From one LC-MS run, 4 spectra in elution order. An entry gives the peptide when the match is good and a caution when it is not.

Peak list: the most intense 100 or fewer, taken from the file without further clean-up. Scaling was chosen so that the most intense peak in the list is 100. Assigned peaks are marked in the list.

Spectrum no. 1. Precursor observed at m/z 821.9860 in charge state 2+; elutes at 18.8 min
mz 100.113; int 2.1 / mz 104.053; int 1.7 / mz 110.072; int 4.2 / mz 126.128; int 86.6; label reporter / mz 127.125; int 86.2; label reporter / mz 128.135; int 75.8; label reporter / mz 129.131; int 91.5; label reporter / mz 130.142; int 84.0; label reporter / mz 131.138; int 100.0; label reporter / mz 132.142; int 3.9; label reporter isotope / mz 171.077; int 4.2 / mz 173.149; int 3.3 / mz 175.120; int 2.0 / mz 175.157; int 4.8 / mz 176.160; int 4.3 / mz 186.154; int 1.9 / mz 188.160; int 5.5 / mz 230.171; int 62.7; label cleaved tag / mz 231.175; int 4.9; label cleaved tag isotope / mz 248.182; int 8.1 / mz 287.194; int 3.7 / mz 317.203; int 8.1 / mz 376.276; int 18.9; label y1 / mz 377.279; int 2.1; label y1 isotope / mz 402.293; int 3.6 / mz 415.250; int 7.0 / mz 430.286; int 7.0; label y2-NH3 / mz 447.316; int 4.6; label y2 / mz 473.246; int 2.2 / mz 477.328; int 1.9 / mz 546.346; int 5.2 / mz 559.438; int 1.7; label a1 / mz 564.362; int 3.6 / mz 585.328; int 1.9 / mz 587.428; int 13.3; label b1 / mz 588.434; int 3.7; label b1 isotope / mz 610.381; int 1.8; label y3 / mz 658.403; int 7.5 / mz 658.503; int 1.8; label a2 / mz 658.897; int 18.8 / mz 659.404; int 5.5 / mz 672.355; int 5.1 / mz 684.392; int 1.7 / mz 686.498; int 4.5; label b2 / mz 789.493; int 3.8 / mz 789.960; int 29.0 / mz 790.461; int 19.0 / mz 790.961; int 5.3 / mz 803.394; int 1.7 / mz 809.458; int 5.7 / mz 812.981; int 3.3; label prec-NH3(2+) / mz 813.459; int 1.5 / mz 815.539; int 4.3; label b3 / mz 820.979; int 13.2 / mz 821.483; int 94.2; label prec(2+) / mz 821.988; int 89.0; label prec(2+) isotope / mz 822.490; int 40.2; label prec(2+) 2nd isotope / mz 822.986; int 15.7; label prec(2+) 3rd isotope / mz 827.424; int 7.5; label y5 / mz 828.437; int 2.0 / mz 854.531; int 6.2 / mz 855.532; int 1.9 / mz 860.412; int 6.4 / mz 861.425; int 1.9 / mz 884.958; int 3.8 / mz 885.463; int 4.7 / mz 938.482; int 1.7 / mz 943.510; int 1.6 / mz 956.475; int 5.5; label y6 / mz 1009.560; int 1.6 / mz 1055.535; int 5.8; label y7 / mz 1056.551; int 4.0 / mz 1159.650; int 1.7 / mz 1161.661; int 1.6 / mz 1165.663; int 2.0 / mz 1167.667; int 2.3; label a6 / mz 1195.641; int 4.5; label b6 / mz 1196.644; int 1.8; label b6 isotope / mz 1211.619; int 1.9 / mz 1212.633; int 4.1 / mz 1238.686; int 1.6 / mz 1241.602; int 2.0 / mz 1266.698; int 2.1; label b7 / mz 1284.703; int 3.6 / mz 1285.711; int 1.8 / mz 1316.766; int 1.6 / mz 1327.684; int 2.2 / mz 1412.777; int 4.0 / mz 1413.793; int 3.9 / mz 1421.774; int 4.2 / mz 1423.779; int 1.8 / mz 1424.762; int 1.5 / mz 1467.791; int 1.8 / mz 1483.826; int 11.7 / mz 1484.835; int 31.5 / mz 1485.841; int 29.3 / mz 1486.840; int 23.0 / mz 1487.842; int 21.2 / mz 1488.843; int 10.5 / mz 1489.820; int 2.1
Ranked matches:
1. (+229.16)-K(+229.16)VEGC(+57.02)YAK(+229.16) with an M+1 precursor 98%

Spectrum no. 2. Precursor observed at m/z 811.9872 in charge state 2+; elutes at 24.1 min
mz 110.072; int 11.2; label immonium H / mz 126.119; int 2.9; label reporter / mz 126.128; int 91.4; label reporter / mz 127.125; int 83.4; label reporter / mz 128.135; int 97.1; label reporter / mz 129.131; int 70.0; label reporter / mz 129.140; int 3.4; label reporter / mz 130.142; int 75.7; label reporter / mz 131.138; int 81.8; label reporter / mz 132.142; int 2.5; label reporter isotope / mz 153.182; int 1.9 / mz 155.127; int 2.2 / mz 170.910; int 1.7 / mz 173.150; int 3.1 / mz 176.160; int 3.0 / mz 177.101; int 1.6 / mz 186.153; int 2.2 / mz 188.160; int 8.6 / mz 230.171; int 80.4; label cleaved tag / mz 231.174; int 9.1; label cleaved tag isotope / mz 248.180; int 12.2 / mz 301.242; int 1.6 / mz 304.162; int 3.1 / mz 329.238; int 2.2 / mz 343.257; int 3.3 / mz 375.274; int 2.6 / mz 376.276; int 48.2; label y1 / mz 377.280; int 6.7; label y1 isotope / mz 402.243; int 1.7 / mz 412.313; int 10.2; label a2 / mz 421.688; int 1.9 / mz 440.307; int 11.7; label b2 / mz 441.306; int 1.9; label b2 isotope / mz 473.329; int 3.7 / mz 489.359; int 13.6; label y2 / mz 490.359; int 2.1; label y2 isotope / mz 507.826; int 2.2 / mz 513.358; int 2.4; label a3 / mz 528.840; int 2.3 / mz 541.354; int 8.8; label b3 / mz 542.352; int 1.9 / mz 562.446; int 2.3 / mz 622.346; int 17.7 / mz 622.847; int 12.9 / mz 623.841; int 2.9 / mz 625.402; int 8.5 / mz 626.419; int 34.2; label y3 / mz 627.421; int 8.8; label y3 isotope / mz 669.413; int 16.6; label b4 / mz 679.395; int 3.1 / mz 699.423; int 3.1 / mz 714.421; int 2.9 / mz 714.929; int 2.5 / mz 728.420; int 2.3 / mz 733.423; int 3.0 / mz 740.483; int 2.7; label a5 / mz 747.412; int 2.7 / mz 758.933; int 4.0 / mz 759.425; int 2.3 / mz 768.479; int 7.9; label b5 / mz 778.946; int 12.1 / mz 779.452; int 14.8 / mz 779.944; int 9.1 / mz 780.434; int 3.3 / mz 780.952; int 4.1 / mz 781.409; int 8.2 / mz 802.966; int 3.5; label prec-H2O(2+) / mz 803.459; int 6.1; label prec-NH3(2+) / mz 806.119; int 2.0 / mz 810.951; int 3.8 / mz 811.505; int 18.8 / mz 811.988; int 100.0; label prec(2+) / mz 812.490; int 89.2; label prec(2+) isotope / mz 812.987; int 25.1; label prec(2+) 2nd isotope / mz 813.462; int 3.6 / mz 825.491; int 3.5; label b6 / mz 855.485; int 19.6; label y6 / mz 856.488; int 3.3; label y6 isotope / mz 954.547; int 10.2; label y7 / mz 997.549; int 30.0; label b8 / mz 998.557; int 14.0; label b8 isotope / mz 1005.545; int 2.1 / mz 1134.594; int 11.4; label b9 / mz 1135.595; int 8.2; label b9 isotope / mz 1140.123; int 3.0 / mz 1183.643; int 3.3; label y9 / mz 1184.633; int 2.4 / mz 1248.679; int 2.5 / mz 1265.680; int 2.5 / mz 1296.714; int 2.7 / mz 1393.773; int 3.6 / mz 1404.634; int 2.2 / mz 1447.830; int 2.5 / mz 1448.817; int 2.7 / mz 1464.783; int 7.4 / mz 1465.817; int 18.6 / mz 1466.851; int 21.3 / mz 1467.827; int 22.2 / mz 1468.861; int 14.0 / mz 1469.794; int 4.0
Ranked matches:
1. (+229.16)-PLTQVGGDHIK(+229.16) 99%

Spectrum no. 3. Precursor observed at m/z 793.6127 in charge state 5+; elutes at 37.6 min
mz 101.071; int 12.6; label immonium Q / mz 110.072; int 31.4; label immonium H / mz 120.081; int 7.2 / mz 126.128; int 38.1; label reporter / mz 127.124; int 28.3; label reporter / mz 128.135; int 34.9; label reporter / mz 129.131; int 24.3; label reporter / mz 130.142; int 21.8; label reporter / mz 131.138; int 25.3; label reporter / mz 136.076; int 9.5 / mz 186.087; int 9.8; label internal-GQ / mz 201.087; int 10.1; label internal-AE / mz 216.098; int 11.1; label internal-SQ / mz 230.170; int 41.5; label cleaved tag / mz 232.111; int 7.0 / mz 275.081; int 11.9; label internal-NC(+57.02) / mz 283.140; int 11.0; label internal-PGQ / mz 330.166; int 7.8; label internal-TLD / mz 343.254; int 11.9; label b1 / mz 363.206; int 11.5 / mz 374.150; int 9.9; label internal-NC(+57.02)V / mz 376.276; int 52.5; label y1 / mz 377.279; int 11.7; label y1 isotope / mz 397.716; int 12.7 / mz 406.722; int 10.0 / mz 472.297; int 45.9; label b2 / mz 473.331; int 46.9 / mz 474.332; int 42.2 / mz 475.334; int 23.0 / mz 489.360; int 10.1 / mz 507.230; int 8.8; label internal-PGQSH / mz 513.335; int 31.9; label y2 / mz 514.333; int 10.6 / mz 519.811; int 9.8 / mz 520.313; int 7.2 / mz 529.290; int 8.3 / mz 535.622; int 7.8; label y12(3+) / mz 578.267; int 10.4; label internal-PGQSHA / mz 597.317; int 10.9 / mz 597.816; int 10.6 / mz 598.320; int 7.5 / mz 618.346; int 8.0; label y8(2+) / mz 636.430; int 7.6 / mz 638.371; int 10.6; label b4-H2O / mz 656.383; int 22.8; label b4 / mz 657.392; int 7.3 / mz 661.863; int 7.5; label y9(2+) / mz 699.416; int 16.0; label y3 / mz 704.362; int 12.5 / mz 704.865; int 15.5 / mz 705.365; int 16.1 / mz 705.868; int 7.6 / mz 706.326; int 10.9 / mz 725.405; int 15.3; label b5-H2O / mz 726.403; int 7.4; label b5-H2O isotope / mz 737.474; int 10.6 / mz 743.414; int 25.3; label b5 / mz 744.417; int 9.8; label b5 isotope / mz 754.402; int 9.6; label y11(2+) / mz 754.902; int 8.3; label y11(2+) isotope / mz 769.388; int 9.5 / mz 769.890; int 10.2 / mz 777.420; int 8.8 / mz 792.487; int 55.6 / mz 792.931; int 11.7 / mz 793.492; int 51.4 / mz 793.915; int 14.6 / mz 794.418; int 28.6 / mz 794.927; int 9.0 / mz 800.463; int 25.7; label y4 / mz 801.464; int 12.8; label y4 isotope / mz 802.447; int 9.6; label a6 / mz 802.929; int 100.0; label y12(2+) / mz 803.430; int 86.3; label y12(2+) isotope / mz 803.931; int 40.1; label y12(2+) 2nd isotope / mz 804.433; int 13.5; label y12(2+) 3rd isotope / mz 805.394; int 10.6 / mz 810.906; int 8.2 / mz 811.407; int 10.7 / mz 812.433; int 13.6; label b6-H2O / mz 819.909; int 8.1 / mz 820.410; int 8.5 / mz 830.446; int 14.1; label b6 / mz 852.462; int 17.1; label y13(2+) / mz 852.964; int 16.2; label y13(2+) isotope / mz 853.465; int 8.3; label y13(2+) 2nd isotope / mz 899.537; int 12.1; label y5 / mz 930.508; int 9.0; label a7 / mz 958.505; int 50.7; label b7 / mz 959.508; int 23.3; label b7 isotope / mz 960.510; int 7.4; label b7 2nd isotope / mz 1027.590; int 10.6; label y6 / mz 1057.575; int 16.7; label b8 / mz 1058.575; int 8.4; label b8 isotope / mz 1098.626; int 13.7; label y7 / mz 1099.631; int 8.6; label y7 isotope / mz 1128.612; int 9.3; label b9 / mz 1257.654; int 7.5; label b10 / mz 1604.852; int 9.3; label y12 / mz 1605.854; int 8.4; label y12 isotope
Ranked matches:
1. (+229.16)-IEPSSSQVAEGQTLDLNC(+57.02)VVPGQSHAQVTWHK(+229.16) with an M+3 precursor 70%
2. (+229.16)-IEPSSSQVAEGQTLDLN(+0.98)C(+57.02)VVPGQSHAQVTWHK(+229.16) with an M+2 precursor 20%
3. (+229.16)-IEPSSSQVAEGQ(+0.98)TLDLNC(+57.02)VVPGQSHAQVTWHK(+229.16) with an M+2 precursor 5%

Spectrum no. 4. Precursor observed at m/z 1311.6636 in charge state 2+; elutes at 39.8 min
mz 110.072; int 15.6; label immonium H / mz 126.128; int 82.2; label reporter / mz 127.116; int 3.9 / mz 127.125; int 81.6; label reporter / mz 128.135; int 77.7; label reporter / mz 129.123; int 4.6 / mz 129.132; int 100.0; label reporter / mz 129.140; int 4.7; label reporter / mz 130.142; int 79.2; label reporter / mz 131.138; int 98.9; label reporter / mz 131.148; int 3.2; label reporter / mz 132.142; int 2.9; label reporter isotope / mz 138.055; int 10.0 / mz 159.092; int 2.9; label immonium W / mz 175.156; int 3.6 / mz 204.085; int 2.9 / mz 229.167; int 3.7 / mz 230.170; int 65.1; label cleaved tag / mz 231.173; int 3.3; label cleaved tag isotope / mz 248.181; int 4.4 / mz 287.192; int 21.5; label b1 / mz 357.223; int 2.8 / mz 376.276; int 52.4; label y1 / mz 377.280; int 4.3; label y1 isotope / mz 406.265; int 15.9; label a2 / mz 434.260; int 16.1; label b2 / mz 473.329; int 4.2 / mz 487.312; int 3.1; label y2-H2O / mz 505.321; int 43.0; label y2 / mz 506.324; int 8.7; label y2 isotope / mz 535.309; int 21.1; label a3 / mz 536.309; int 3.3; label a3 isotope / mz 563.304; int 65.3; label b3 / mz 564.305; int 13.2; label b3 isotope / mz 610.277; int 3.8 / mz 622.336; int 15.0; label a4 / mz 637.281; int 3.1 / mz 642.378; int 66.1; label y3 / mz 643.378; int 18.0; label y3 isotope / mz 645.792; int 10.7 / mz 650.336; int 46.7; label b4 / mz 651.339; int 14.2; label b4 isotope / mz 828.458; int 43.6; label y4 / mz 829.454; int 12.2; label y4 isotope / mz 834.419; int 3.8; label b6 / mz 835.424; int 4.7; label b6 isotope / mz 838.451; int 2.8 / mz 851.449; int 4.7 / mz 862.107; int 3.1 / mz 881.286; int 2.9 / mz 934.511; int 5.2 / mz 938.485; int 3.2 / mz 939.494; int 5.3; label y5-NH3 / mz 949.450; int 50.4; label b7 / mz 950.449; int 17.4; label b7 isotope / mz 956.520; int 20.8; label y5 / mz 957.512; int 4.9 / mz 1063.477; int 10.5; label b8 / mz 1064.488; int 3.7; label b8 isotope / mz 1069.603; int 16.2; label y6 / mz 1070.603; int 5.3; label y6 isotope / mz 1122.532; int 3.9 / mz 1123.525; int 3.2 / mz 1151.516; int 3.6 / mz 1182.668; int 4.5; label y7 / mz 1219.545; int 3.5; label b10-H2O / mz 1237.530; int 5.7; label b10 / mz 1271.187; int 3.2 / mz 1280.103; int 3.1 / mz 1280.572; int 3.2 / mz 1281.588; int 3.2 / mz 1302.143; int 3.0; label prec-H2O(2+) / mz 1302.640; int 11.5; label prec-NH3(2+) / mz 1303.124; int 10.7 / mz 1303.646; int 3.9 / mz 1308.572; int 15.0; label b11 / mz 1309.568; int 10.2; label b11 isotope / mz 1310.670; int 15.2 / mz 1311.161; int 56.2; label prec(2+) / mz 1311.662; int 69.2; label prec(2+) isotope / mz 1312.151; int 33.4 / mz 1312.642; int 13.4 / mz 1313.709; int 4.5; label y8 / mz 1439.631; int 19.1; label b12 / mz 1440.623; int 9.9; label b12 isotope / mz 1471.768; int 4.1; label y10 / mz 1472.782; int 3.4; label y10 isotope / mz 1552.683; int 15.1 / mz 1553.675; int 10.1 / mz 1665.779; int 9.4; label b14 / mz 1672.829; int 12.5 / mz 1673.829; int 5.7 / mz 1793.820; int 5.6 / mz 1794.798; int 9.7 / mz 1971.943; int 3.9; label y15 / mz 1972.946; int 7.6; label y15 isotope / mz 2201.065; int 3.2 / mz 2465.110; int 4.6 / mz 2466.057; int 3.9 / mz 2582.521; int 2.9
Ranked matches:
1. (+229.16)-GFESPSDNSSAMLLQWHEK(+229.16) with an M+1 precursor 99%

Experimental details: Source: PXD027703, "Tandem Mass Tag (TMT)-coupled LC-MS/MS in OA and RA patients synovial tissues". Organism(s): Homo sapiens. Quantitative proteomics comparing synovial tissue from rheumatoid arthritis and osteoarthritis patients undergoing joint replacement. Patient samples were pooled into three groups per disease, TMT-labelled, combined into one multiplex and fractionated by high pH reversed phase; each run is one fraction of the mixed sample. Recorded for this sample: run type: fraction series; material: synovial tissue; mixed groups: rheumatoid arthritis pools and osteoarthritis pools; extract: high pH reversed-phase peptide fraction. The enzyme used for digestion was trypsin. Fragment spectra were generated by HCD and measured on Q Exactive.